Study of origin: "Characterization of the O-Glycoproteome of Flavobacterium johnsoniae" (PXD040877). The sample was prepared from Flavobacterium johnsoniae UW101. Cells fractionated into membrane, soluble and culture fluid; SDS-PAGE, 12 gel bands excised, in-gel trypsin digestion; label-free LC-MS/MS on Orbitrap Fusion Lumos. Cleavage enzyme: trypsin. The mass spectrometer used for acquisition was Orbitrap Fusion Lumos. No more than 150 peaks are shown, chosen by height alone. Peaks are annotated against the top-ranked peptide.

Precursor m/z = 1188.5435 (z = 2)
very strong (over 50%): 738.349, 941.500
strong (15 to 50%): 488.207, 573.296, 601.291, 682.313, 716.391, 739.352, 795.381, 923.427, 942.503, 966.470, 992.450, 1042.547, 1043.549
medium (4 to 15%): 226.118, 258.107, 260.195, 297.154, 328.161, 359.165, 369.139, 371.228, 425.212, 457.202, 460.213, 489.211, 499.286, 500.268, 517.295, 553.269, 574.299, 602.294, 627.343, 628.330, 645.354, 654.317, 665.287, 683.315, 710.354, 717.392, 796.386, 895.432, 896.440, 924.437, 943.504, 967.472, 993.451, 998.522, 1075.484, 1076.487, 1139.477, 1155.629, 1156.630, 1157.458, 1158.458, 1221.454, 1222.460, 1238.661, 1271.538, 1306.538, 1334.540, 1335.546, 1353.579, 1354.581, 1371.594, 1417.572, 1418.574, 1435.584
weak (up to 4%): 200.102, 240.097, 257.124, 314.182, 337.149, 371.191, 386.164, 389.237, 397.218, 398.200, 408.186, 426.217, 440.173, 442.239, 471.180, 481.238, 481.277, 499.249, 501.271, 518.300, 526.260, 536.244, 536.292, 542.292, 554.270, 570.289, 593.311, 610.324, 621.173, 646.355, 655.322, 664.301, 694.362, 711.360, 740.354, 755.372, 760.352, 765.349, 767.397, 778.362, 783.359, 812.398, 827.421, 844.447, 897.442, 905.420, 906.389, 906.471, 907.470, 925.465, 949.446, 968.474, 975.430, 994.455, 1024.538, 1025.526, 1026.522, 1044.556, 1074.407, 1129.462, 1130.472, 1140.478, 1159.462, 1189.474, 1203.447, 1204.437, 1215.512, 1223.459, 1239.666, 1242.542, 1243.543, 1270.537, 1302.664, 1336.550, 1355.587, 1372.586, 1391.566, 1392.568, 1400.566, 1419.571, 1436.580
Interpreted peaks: 200.102 -> int QA | 226.118 -> int PQ | 240.097 -> int QE-H2O | 257.124 -> int QQ | 258.107 -> int QE | 260.195 -> y2 | 297.154 -> int PQA | 328.161 -> int QAQ | 359.165 -> b3 | 371.191 -> int QEI | 371.228 -> y3-H2O | 386.164 -> int QQE | 389.237 -> y3 | 398.200 -> int TPQA | 425.212 -> int PQAQ | 426.217 -> int PQAQ M+1 | 457.202 -> int AQQE | 460.213 -> a4 | 471.180 -> b4-NH3 | 488.207 -> b4 | 489.211 -> b4 M+1 | 499.249 -> int QQEI | 499.286 -> y4-H2O | 500.268 -> y4-NH3 | 501.271 -> y4-NH3 M+1 | 517.295 -> y4 | 518.300 -> y4 M+1 | 536.292 -> int RELH | 553.269 -> int PQAQQ | 554.270 -> int PQAQQ M+1 | 573.296 -> a5 | 574.299 -> a5 M+1 | 601.291 -> b5 | 602.294 -> b5 M+1 | 627.343 -> y5-H2O | 628.330 -> y5-NH3 | 645.354 -> y5 | 646.355 -> y5 M+1 | 682.313 -> int PQAQQE | 683.315 -> int PQAQQE M+1 | 710.354 -> a6 | 711.360 -> a6 M+1 | 716.391 -> y6 | 717.392 -> y6 M+1 | 738.349 -> b6 | 739.352 -> b6 M+1 | 740.354 -> b6 M+2 | 827.421 -> y7-NH3 | 844.447 -> y7 | 895.432 -> a8 | 896.440 -> a8 M+1 | 897.442 -> a8 M+2 | 905.420 -> b8-H2O | 923.427 -> b8 | 924.437 -> b8 M+1 | 941.500 -> y8 | 942.503 -> y8 M+1 | 943.504 -> y8 M+2 | 1024.538 -> y9-H2O | 1025.526 -> y9-NH3 | 1026.522 -> y9-NH3 M+1 | 1042.547 -> y9 | 1043.549 -> y9 M+1 | 1044.556 -> y9 M+2 | 1155.629 -> y10 | 1156.630 -> y10 M+1 | 1157.458 -> b10-CH4SO | 1158.458 -> b10-CH4SO M+1 | 1159.462 -> b10-CH4SO M+2 | 1203.447 -> b10-H2O | 1221.454 -> b10 | 1222.460 -> b10 M+1 | 1223.459 -> b10 M+2 | 1238.661 -> y11-CH4SO | 1239.666 -> y11-CH4SO M+1 | 1270.537 -> b11-CH4SO | 1271.538 -> b11-CH4SO M+1 | 1302.664 -> y11 | 1306.538 -> a11 | 1334.540 -> b11 | 1335.546 -> b11 M+1 | 1336.550 -> b11 M+2 | 1371.594 -> b12-CH4SO | 1372.586 -> b12-CH4SO M+1 | 1417.572 -> b12-H2O | 1418.574 -> b12-H2O M+1 | 1419.571 -> b12-H2O M+2 | 1435.584 -> b12 | 1436.580 -> b12 M+1
Assignment: SDRELHGQC(+47.98)M(+15.99)ITPQAQQEIK [90%]
PTMs: trioxidation on C9 and oxidation on M10; Elemental formula: C95H158N30O37S2; Theoretical neutral mass: 2375.0846 Da; Precursor mass error: -5.1 ppm; Share of listed intensity explained: 75%; Bond coverage: 15 of 19; Protein: Aconitase (Fjoh_1951, A5FII7); Location: 199-218; Organism: Flavobacterium johnsoniae; Neutral mass: 2375.072 Da; Stretches of unproven order: S1-R3, G7-Q8, I19-K20